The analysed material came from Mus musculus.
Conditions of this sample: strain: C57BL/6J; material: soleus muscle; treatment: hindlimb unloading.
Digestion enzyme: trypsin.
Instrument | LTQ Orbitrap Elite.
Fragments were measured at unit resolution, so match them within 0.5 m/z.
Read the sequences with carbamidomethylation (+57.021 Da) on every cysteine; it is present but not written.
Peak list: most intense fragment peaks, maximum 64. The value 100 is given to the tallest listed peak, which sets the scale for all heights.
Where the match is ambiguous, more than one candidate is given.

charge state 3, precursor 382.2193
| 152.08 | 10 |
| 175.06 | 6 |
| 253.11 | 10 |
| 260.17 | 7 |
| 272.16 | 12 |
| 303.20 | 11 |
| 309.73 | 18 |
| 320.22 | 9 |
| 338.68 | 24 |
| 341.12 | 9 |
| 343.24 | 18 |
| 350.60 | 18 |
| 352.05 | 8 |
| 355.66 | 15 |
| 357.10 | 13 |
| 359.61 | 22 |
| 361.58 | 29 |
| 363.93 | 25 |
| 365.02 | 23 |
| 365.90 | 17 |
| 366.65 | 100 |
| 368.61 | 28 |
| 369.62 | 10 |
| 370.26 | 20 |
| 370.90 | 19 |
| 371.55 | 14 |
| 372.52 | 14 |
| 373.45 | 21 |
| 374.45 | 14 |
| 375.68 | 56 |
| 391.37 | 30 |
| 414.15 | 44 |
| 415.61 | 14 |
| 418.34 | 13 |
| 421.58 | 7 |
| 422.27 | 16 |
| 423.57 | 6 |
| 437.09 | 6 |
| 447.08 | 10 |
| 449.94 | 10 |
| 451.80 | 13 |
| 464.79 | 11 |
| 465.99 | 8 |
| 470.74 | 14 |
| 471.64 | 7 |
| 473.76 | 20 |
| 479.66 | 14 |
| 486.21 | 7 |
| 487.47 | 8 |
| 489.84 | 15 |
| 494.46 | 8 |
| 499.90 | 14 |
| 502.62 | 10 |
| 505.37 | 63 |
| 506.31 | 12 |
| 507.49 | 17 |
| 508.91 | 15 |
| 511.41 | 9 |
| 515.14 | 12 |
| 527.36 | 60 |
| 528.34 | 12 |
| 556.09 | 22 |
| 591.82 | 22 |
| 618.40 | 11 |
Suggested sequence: RAGEILSDRK
Match probability: 0.99
Mods: none | Chemical formula: C47H85N17O16 | Error: +0.0 ppm | Explained intensity: 31% | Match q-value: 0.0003 | Source protein: Nebulin (Neb, A0A571BF58) | Protein positions: 3890-3899 | Observed mass: 1143.636 Da | Residues whose order the peaks leave open: R1-E4
Peak annotations: 303.20 is y_2+ | 418.34 is y_3+ | 505.37 is y_4+ | 618.40 is y_5+ | 309.73 is y_5++ | 366.65 is y_6++ | 414.15 is b_4+ | 527.36 is b_5+ | 499.90 is b_9++ | 506.31 is y_4+ 13C | 528.34 is b_5+ 13C